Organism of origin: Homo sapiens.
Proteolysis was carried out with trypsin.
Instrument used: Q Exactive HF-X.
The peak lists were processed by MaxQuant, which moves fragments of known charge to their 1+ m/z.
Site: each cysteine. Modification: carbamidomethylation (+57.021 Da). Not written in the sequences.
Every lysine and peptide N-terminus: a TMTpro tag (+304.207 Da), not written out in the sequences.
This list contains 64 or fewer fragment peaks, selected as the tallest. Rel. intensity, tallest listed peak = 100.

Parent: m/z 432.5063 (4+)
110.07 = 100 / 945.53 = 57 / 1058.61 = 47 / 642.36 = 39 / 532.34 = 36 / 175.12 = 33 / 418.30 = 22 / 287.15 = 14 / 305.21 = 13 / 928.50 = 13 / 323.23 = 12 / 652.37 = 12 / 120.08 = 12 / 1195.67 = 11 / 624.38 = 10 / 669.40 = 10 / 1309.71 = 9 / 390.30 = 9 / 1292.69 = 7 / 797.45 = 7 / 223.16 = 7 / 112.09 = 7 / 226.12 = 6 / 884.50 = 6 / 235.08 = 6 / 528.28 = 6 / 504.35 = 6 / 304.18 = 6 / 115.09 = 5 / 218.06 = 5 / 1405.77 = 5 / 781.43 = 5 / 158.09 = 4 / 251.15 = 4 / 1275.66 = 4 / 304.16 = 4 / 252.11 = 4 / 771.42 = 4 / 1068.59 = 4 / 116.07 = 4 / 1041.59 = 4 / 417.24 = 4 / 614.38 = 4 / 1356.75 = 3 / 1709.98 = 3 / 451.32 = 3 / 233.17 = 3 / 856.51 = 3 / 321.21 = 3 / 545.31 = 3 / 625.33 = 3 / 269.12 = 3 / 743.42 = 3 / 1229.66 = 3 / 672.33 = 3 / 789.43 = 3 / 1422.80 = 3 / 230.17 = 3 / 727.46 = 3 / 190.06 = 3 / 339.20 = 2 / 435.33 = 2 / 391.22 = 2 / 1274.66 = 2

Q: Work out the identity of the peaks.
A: 175.12: y1+; 304.16: y2+; 417.24: y3+; 545.31: y4+; 642.36: y5+; 945.53: y7+; 1058.61: y8+; 1195.67: y9+; 1309.71: y10+; 418.30: b1+; 532.34: b2+; 669.40: b3+; 158.09: y1-NH3+; 528.28: y4-NH3+; 625.33: y5-NH3+; 781.43: y6-NH3+; 391.22: y6-NH3++; 928.50: y7-NH3+; 1041.59: y8-NH3+; 1292.69: y10-NH3+; 652.37: b3-NH3+; 390.30: a1+; 504.35: a2+; 223.16: internal HI-CO; 226.12: internal PQ; 251.15: internal HI; 252.11: internal NH; 304.18: internal FR; 339.20: internal PQI; 110.07: H immonium; 112.09: R-NH3 immonium; 120.08: F immonium; 305.21: cleaved tag

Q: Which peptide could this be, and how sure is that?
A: LNHIFRPQIER (confidence 99%)

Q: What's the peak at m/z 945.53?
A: The annotation at m/z 945.53 is y7+, which stands for the last 7 residues (FRPQIER), charge 1+.

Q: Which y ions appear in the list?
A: y1, y2, y3, y4, y5, y7, y8, y9 and y10.